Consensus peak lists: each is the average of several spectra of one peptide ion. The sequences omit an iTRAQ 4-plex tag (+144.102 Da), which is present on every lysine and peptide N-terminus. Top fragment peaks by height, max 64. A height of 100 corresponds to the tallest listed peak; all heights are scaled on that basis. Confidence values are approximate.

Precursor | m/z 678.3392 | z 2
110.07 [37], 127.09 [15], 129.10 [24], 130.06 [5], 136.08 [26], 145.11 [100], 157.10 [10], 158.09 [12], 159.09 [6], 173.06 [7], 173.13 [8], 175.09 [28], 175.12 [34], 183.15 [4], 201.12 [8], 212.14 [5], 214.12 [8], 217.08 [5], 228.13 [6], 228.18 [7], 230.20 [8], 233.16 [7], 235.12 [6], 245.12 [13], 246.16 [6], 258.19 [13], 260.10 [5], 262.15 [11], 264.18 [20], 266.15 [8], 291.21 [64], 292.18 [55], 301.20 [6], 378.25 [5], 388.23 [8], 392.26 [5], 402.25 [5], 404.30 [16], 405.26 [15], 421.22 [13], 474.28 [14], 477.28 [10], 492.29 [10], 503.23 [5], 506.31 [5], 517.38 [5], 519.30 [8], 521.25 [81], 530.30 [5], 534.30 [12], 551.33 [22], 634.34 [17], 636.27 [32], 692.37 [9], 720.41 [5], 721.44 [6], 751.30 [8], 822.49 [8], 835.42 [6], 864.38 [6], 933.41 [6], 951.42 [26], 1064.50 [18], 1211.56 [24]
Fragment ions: 145.11 cleaved tag; 158.09 y1-NH3; 159.09 imm W; 175.12 y1; 245.12 y2-NH3; 262.15 y2; 264.18 a1; 292.18 b1; 405.26 b2; 474.28 b3-H2O; 492.29 b3; 503.23 y4-H2O; 521.25 y4; 636.27 y5; 720.41 b5; 751.30 y6; 864.38 y7; 933.41 y8-H2O; 951.42 y8; 1064.50 y9
Candidate: FISLDDGW[Oxidation]SR 99%
Mods: oxidation on W8
Molecular formula: C58[13C]3H90N15[15N]O19
Monoisotopic mass: 1354.6639 Da
Cleavages seen: 8 of 9
Residues the ladder does not order: G7-W8

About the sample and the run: Sample: Plasmodium falciparum. Frag. method: HCD.